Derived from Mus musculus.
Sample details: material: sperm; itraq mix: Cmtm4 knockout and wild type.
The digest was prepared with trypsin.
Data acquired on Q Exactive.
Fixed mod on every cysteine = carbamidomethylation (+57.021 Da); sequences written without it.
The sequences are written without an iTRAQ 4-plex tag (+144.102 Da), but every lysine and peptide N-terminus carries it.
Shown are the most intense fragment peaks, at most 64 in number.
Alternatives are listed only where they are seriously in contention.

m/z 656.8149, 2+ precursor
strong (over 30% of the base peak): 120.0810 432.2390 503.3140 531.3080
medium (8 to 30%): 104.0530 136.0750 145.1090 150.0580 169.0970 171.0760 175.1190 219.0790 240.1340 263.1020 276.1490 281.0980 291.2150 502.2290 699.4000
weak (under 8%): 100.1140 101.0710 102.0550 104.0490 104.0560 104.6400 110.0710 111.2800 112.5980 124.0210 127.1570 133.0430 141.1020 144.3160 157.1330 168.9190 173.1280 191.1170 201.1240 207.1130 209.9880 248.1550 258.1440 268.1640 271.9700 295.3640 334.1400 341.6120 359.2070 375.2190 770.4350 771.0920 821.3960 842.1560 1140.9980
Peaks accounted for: 531.3080 [b4] | 432.2390 [b3] | 120.0810 [immonium F] | 503.3140 [a4] | 699.4000 [b6] | 104.0530 [immonium M] | 502.2290 [PAAFD internal] | 263.1020 [FD internal] | 145.1090 [intact tag] | 276.1490 [b1] | 240.1340 [PAA internal] | 169.0970 [PA internal] | 281.0980 [y2] | 150.0580 [y1] | 334.1400 [AFD internal] | 375.2190 [b2] | 770.4350 [b7] | 141.1020 [PA-CO internal] | 248.1550 [a1] | 268.1640 [VPA internal]
Suggested sequence: MVGVPAAFDMM (prob. 99%)
Elemental formula: C55[13C]3H93N12[15N]O15S3; Precursor error: +0.4 ppm; Share of listed intensity explained: 72%; Backbone bonds with an ion: 8 of 10; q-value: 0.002; Precursor neutral mass: 1311.615 Da; Termini: one end was not made by the enzyme; Order not shown by the fragments: P5-A6, F8-D9